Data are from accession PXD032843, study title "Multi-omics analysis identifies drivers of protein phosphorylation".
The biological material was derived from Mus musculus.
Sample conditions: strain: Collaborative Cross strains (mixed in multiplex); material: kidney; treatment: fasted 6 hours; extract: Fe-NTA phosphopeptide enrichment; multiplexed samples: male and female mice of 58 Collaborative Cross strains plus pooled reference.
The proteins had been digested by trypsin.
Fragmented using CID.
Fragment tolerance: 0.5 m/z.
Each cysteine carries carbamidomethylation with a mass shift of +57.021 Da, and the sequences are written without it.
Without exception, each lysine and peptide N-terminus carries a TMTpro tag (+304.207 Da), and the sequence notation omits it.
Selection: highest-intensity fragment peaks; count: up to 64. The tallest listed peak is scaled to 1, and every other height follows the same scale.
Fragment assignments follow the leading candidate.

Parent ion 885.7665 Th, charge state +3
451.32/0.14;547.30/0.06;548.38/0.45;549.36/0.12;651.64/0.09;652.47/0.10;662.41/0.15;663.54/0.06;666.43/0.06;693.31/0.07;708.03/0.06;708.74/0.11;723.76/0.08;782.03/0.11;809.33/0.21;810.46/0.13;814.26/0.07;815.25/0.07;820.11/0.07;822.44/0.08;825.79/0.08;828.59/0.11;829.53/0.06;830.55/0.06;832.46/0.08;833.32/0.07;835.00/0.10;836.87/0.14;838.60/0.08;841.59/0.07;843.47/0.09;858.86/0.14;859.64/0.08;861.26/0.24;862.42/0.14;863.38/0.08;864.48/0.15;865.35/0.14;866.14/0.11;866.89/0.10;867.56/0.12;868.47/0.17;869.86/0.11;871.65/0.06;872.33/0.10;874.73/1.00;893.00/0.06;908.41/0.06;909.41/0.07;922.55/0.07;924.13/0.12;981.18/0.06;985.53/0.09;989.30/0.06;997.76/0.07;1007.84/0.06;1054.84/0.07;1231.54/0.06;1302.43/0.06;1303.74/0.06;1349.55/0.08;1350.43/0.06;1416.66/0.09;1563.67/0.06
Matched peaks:
y1 451.32
y2 548.38
y3 662.41
y4 809.33
y5 908.41
b4 693.31
b6 989.30
b8 1231.54
b9 1302.43
b9++ 651.64
b10++ 708.74
b11++ 782.03
b13++ 874.73
b14++ 924.13
y2 13C 549.36
y3 13C 663.54
y4 13C 810.46
Suggested sequence: GDSET[+79.9663]DLEALFNAVM[+15.9949]NPK, probability 0.65; GDS[+79.9663]ETDLEALFNAVM[+15.9949]NPK, probability 0.30
Localization is not certain.
Organism: Mus musculus; Observed mass: 2654.278 Da